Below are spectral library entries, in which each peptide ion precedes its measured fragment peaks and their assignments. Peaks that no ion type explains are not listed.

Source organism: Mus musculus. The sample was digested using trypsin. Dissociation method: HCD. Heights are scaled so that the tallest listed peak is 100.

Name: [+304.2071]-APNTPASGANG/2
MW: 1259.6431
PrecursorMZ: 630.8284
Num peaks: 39
141.102 6 internal PA-CO
145.061 5 internal SG
169.097 9 internal PA
172.072 4 y2-H2O
173.056 15 y2-NH3
186.087 5 internal AN
190.082 18 y2
216.098 6 internal NT
238.119 12 internal PAS-H2O
243.109 3 y3-H2O
244.093 5 y3-NH3
256.129 9 internal PAS
261.120 3 y3
295.140 14 internal PNT-H2O
301.115 3 y4-NH3
305.214 2 tag ion
313.151 7 internal PNT
330.141 5 internal SGAN
348.256 7 a1
376.252 59 b1
384.188 8 internal NTPA
387.163 3 y5-H2O
388.146 7 y5-NH3
405.173 5 y5
498.231 5 internal PASGAN
555.252 2 y7-H2O
556.236 11 y7-NH3
573.263 12 y7
587.348 33 b3
660.400 12 a4
670.385 19 b4-H2O
688.395 100 b4
828.491 6 a6
856.485 27 b6
925.508 3 b7-H2O
943.517 11 b7
1000.538 9 b8
1043.580 4 a9
1071.576 15 b9
Assignment confidence: confident